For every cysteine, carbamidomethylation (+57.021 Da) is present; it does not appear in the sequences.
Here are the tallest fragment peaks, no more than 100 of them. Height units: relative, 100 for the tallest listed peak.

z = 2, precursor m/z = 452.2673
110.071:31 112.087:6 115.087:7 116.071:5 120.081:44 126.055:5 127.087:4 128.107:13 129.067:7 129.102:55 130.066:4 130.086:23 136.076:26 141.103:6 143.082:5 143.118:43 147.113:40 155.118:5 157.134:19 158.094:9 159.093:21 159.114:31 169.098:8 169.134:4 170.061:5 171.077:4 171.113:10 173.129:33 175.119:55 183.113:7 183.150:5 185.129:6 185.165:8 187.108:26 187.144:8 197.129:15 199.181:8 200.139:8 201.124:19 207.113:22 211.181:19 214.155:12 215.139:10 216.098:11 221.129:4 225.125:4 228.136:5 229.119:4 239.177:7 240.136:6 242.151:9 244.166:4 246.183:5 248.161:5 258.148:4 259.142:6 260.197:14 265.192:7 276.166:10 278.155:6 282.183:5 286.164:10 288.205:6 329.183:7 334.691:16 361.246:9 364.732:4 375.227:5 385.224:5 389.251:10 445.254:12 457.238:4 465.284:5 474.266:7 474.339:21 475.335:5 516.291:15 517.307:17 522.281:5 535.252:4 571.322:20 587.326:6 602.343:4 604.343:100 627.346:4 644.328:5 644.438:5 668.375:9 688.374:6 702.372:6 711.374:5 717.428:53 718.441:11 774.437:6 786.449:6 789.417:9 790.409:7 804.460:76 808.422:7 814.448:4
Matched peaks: y1 175.119, y2 276.166, y3 389.251, y4 517.307, y5 604.343, y6 717.428, y7 804.460, b2 187.108, y1-NH3 158.094, y2-NH3 259.142, y7-H2O 786.449, b2-H2O 169.098, b3-H2O 282.183, a2 159.114, internal ISQ 329.183, imm. R-NH3 112.087
ID: VSISQLTR, 0.99
Mods: none
Molecular formula: C38H70N12O13
Mass error: +1.7 ppm
Intensity explained: 32%
Bonds covered: 7 of 7
Source protein: Golgin subfamily B member 1 (GOLGB1, Q14789)
Order taken from the database: none

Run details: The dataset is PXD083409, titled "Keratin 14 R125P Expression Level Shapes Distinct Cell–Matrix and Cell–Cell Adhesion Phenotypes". The sample analysed here came from Homo sapiens. The sample: material: integrin adhesion complexes from keratinocytes; time: 72 h culture; extract: DTBP-crosslinked integrin adhesion complex isolation, in-gel trypsin digestion. For digestion, trypsin was used. Mass spectrometer: Q Exactive HF.